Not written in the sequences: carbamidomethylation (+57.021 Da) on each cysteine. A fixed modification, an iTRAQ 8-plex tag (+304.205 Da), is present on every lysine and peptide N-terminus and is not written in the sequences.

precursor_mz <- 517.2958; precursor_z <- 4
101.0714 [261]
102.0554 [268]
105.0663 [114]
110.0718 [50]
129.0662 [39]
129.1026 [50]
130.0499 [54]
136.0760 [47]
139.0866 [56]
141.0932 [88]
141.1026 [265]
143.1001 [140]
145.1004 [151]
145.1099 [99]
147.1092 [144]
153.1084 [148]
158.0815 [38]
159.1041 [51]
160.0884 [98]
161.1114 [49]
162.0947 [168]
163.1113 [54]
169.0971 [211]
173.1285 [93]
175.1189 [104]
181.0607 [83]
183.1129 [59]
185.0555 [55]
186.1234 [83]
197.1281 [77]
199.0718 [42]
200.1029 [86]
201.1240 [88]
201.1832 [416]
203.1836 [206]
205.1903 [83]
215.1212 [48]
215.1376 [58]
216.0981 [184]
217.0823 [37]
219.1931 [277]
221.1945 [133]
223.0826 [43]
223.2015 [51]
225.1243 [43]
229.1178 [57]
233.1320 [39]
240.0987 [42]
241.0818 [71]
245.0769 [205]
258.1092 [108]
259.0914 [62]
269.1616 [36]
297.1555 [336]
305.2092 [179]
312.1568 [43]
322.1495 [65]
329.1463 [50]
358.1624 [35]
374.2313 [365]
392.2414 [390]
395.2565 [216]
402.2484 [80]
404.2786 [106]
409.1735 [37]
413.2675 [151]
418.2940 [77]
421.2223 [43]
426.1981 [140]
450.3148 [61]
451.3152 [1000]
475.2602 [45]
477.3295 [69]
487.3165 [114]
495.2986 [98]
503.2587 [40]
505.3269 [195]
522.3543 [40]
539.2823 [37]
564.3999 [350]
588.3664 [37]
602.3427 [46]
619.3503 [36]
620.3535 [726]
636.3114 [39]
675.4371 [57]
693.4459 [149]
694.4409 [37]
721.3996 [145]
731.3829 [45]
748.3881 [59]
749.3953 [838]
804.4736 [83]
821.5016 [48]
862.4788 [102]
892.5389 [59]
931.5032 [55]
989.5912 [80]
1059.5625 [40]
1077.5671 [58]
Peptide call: SLDEISQPAQELK
Certainty: almost certain
Modifications: only the fixed ones | Elemental formula: C76[13C]14H152N22[15N]2O30 | Calculated mass: 2065.1517 Da | Explained intensity: 48% | Bonds covered: 11 of 12 | From protein: Collagen alpha-3(VI) chain (COL6A3, P12111) | Residues whose order the peaks leave open: S6-Q7
Peak assignments:
- imm. Q, 101.0714
- imm. E, 102.0554
- internal QPA, 297.1555
- cleaved tag, 305.2092
- internal AQE, 329.1463
- internal LDE, 358.1624
- b1, 392.2414
- y4-H2O(2+), 402.2484
- internal PAQE, 426.1981
- y1, 451.3152
- a2, 477.3295
- b2-H2O, 487.3165
- y6(2+), 495.2986
- b2, 505.3269
- internal PAQEL, 539.2823
- y2, 564.3999
- b3-H2O, 602.3427
- b3, 620.3535
- y3-H2O, 675.4371
- y3, 693.4459
- a4, 721.3996
- b4-H2O, 731.3829
- b4, 749.3953
- y4-NH3, 804.4736
- y4, 821.5016
- b5, 862.4788
- y5, 892.5389
- b6-H2O, 931.5032
- y6, 989.5912
- b7-H2O, 1059.5625
- b7, 1077.5671

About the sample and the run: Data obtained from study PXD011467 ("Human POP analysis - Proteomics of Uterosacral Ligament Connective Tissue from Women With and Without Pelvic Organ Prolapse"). The analysed material came from Homo sapiens. The sample: material: uterosacral ligament connective tissue. Protein digestion was performed with trypsin. The mass spectrometer was Q Exactive.